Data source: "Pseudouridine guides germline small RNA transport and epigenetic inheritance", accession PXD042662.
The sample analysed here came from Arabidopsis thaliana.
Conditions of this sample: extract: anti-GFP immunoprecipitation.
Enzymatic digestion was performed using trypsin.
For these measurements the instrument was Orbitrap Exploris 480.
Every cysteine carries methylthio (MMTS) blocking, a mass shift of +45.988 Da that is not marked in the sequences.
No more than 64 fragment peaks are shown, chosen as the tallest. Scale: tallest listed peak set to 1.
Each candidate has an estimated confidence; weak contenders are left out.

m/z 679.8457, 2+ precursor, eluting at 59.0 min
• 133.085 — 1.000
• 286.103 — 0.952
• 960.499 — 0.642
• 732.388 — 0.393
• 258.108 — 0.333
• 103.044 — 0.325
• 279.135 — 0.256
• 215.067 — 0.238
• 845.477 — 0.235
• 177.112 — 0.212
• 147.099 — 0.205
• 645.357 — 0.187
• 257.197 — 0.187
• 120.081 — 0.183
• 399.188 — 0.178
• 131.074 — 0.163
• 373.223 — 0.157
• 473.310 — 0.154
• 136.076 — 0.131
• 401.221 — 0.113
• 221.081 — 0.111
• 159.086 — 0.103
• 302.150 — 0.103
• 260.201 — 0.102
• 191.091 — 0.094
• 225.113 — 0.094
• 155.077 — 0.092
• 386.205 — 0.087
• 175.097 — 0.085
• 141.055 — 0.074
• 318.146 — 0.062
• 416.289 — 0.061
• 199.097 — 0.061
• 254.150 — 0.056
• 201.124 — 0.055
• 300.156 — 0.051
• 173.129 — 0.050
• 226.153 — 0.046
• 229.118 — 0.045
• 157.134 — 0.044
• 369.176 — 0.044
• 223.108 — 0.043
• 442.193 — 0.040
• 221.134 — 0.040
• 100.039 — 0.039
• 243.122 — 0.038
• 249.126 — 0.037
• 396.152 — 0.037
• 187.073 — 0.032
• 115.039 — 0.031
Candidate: [Acetyl]-GDAIDLSGDGGVLK
Probability correct: 99%
Alternative assignments: none
Molecular formula: C57H95N15O23 | Calculated mass: 1357.6725 Da | Error: +3.2 ppm | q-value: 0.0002 | Order taken from the database: G8-D9, G11-V12, L13-K14
Labelled peaks: 260.20 -> y2, 416.29 -> y4, 473.31 -> y5, 645.36 -> y7, 732.39 -> y8, 845.48 -> y9, 960.50 -> y10, 100.04 -> b1, 215.07 -> b2, 286.10 -> b3, 399.19 -> b4, 187.07 -> a2, 258.11 -> a3, 173.13 -> internal LS-CO, 201.12 -> internal LS, 229.12 -> internal ID, 300.16 -> internal DAI